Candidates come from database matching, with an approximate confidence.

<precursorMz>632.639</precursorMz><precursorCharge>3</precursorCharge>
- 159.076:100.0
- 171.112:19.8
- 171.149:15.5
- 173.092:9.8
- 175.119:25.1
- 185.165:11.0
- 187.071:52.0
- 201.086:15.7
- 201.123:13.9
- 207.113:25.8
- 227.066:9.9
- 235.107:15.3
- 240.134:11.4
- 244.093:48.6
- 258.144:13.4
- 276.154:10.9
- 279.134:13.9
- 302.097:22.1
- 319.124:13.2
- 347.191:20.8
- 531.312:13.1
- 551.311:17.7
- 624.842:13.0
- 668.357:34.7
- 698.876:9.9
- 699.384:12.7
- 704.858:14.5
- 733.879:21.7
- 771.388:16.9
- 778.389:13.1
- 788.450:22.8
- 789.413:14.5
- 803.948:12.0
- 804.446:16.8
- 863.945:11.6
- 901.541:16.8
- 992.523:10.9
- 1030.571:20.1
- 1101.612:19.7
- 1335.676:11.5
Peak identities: y2 +EK at 276.154, y3 +A at 347.191, y5 +AI at 531.312, y7 +EK at 788.450, y8 +I at 901.541, y9 +E at 1030.571, y10 +A at 1101.612, y10(2+) at 551.311, y11(2+) +F at 624.842, y12(2+) +S at 668.357, y13(2+) +M at 733.879, b2 +DA at 187.071, b3 +D at 302.097, y2-H2O at 258.144, a2 at 159.076, AE-CO internal at 173.092, AE internal at 201.086, SF-CO internal at 207.113, SF internal at 235.107, DQ internal at 244.093
Putative peptide: DADQMSFAEIEKAIAEK
Assignment confidence: 0.99
Other candidates: n/a
Mods: none
Molecular formula: C81H130N20O30S
Calculated mass: 1894.8982 Da
Bonds covered: 12 of 16
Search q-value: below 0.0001
Measured neutral mass: 1894.895 Da

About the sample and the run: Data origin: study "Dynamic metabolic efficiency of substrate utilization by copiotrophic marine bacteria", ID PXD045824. The study covers Alteromonas macleodii and Ruegeria pomeroyi DSS-3. Sample conditions: strain: DSS-3; material: cells; medium: glucose + acetate. Proteolytic enzyme: trypsin. Run on Orbitrap Fusion.